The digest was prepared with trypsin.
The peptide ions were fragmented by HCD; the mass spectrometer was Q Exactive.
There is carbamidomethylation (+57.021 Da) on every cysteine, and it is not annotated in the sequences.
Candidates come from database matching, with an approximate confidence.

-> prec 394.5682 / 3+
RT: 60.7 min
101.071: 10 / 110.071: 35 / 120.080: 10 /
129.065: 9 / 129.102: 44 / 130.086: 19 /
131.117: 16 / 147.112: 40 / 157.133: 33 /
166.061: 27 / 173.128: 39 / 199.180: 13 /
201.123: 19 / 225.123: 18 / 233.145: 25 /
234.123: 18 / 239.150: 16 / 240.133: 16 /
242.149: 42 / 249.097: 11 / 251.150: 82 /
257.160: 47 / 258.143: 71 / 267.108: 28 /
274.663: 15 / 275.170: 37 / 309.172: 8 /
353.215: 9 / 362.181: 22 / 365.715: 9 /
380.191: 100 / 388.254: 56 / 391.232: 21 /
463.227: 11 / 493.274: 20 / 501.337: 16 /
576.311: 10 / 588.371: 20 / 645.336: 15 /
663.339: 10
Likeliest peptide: IHELTSLIQK
Posterior probability: 99%
Molecular formula: C53H92N14O16 | Theoretical neutral mass: 1180.6816 Da | Share of listed intensity explained: 73% | Backbone bonds with an ion: 8 of 9 | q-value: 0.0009 | From protein: Small ribosomal subunit protein uS3 (DASC09_042380, A0AAV5QRY9) | Residues: 66-75 | Order not shown by the fragments: I1-H2
Matched peaks:
101.071: 10 [Imm-Q] / 110.071: 35 [Imm-H] / 120.080: 10 [n/a] /
129.065: 9 [n/a] / 129.102: 44 [y1-H2O] / 130.086: 19 [y1-NH3] /
131.117: 16 [n/a] / 147.112: 40 [y1] / 157.133: 33 [n/a] /
166.061: 27 [n/a] / 173.128: 39 [SL-CO internal] / 199.180: 13 [n/a] /
201.123: 19 [SL internal] / 225.123: 18 [n/a] / 233.145: 25 [n/a] /
234.123: 18 [n/a] / 239.150: 16 [n/a] / 240.133: 16 [n/a] /
242.149: 42 [IQ internal] / 249.097: 11 [HE-H2O internal] / 251.150: 82 [b2] /
257.160: 47 [y2-H2O] / 258.143: 71 [y2-NH3] / 267.108: 28 [HE internal] /
274.663: 15 [n/a] / 275.170: 37 [y2] / 309.172: 8 [n/a] /
353.215: 9 [n/a] / 362.181: 22 [b3-H2O] / 365.715: 9 [n/a] /
380.191: 100 [b3] / 388.254: 56 [y3] / 391.232: 21 [n/a] /
463.227: 11 [n/a] / 493.274: 20 [b4] / 501.337: 16 [y4] /
576.311: 10 [b5-H2O] / 588.371: 20 [y5] / 645.336: 15 [n/a] /
663.339: 10 [b6-H2O]